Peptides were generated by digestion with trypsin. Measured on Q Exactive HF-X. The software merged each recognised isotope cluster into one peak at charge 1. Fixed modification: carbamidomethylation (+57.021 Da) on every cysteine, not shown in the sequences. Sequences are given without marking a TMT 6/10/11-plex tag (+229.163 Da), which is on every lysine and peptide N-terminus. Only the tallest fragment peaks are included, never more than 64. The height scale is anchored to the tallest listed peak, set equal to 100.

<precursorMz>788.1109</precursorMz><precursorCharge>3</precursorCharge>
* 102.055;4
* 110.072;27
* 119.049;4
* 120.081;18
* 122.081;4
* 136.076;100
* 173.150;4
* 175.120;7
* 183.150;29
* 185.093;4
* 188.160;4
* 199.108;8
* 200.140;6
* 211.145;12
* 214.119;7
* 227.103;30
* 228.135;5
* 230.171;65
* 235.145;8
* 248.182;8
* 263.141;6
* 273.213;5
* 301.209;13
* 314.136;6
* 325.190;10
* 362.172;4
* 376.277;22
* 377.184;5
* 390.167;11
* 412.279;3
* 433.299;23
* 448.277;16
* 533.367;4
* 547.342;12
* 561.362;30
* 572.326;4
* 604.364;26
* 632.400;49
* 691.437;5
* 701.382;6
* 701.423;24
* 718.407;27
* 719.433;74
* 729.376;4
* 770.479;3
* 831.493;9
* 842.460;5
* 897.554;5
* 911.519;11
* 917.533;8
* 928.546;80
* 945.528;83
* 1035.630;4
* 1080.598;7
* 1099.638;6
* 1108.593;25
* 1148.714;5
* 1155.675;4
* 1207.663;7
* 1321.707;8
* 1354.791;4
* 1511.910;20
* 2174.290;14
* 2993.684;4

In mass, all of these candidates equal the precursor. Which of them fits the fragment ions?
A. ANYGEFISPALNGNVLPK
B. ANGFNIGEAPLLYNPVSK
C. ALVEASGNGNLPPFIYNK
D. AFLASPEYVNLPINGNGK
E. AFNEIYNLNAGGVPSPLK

Answer: D

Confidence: 99%
Assigned peaks: 136.076 Y immonium, 945.528 b7, 928.546 y7, 719.433 b5, 230.171 cleaved tag, 632.400 b4, 561.362 b3, 227.103 int(PE), 183.150 int(LP-CO), 718.407 y5, 604.364 y4, 1108.593 b8, 701.423 b5-H2O, 433.299 y2, 376.277 y1, 120.081 F immonium, 448.277 b2, 301.209 b1, 211.145 int(LP), 547.342 y3, 911.519 y7-NH3, 390.167 int(PEY), 325.190 int(NLP), 831.493 y6, 235.145 int(YV-CO), 917.533 a7, 199.108 int(PE-CO), 1321.707 b10, 1080.598 a8, 214.119 int(VN), 1207.663 b9, 701.382 y5-NH3, 263.141 int(YV), 314.136 int(SPE), 200.140 int(NL-CO), 377.184 int(YVN), 228.135 int(NL), 691.437 a5, 273.213 a1, 102.055 E immonium, 533.367 a3, 185.093 int(SP), 1155.675 y9